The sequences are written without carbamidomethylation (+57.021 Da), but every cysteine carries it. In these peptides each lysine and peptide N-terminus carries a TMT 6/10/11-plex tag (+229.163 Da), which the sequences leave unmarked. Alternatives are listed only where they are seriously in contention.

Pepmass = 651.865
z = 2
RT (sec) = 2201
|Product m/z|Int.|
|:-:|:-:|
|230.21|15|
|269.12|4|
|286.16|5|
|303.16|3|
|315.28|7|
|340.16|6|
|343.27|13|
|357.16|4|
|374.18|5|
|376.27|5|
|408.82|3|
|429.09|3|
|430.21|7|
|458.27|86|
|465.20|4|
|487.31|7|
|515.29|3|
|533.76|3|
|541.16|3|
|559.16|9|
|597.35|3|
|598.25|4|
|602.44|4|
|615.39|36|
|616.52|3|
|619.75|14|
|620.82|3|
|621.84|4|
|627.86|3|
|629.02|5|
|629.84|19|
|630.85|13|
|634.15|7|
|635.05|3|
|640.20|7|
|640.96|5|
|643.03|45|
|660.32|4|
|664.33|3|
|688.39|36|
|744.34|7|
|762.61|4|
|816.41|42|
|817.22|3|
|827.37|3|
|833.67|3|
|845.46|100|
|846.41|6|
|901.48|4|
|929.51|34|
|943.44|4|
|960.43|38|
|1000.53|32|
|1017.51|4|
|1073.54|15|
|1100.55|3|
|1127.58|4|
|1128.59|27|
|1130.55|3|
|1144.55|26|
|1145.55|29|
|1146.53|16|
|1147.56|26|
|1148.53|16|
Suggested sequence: LDTEQLAQR (confident)
Modified residues: only the fixed ones | Molecular formula: C52[13C]4H96N15[15N]O19 | Monoisotopic mass: 1301.7142 Da | Backbone bonds with an ion: 8 of 8 | From protein: Serine/threonine-protein kinase tousled-like 2 (TLK2, Q86UE8) | Position in protein: 159-167 | Protein's organism: Homo sapiens | Stretches of unproven order: none
Peak assignments: [(286.16, "y2-NH3"), (303.16, "y2"), (315.28, "a1"), (343.27, "b1"), (357.16, "y3-NH3"), (374.18, "y3"), (430.21, "a2"), (458.27, "b2"), (487.31, "y4"), (559.16, "b3"), (597.35, "y5-H2O"), (598.25, "y5-NH3"), (615.39, "y5"), (616.52, "y5 isotope"), (643.03, "p-H2O 2+"), (660.32, "a4"), (688.39, "b4"), (744.34, "y6"), (816.41, "b5"), (817.22, "b5 isotope"), (827.37, "y7-H2O"), (845.46, "y7"), (846.41, "y7 isotope"), (901.48, "a6"), (929.51, "b6"), (943.44, "y8-NH3"), (960.43, "y8"), (1000.53, "b7"), (1128.59, "b8")]

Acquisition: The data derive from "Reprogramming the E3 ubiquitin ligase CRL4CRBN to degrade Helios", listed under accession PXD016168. The sample originates from Homo sapiens. Experimental condition: run type: fraction series; strain: Jurkat; material: cells; health: T-cell acute lymphoblastic leukemia cell line; time: 4 hours; tmt channels: vehicle (DMSO) x3, ALV1 1 µM, ALV2 1 µM; fraction: 5. The proteins had been digested by trypsin. Instrument and fragmentation method: Orbitrap Fusion Lumos, CID. Fragment tolerance: 0.5 m/z.